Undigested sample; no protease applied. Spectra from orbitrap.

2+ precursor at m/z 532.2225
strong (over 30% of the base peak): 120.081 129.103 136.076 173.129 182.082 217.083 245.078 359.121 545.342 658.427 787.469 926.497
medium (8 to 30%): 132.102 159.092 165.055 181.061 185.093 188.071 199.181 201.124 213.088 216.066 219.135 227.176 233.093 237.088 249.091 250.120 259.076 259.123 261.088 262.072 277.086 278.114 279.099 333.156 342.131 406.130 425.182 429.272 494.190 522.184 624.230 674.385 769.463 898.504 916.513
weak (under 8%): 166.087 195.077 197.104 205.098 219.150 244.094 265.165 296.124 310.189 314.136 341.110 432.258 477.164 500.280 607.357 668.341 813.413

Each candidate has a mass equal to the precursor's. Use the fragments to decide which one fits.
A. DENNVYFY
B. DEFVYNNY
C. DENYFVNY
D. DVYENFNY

Option C, DENYFVNY.

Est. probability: 99%
Peak labels: imm. F = 120.081 | imm. Y = 136.076 | y1 = 182.082 | a2 = 217.083 | b2 = 245.078 | y2-H2O = 278.114 | y2-NH3 = 279.099 | y2 = 296.124 | b3-H2O = 341.110 | b3 = 359.121 | int NYF = 425.182 | a4 = 494.190 | b4 = 522.184